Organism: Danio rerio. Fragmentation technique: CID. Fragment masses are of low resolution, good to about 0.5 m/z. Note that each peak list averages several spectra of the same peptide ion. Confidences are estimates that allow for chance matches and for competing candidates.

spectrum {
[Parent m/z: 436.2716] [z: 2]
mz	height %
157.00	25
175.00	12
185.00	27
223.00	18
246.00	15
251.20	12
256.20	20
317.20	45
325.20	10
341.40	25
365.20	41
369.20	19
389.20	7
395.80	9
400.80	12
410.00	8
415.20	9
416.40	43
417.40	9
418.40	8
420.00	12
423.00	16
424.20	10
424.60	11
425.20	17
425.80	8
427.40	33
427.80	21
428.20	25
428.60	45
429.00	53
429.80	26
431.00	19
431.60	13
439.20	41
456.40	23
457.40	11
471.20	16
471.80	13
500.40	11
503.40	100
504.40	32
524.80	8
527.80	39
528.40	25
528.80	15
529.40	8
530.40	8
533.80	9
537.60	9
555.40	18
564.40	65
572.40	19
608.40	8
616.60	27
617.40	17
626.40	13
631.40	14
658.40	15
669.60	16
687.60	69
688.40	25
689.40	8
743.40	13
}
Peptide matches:
1. ALALSVAAR [0.99]
Formula: C38H70N12O11
Calculated monoisotopic mass: 870.5287 Da
Annotated peaks: y5 = 503.40 | y7 = 687.60 | y3 = 317.20 | y4 = 416.40 | prec-H2O++ = 427.40 | y5 iso1 = 504.40 | y6 = 616.60 | y7 iso1 = 688.40 | b5 = 456.40 | b3 = 256.20 | b4 = 369.20 | b6 = 555.40 | b7 = 626.40 | y4 iso1 = 417.40 | b7-H2O = 608.40